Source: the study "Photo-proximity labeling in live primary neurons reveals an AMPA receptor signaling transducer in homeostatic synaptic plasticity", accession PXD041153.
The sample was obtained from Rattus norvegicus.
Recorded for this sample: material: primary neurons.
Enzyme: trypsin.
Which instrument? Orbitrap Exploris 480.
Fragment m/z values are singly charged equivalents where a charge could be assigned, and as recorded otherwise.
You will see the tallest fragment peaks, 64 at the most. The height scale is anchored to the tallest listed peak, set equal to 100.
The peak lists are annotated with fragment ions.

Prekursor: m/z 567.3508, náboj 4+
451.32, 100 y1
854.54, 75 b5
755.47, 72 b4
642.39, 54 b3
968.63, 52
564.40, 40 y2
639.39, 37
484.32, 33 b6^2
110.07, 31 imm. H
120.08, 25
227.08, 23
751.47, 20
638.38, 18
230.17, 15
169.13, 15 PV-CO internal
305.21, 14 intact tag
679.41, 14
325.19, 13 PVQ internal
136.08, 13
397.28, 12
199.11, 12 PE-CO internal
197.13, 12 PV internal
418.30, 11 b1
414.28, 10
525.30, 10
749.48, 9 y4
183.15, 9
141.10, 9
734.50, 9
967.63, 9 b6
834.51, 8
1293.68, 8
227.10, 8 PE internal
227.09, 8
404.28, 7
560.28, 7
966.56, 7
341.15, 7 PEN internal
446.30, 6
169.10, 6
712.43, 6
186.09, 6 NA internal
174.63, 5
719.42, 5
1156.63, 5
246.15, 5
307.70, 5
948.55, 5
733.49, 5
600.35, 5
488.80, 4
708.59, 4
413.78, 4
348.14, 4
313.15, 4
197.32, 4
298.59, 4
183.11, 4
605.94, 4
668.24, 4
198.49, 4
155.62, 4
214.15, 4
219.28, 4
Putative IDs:
1. [TMTpro]-ISHLVLPVQPENALK[TMTpro] | 0.99
Modifications: a TMTpro tag on the N-terminus and a TMTpro tag on K15 | Molecular formula: C92[13C]14H178N22[15N]4O27 | Explained intensity: 54% | Bond coverage: 8 of 14 | Protein match: Torsin-1A-interacting protein 1 (Tor1aip1, Q5PQX1) | Protein's organism: Rattus norvegicus | Precursor neutral mass: 2265.374 Da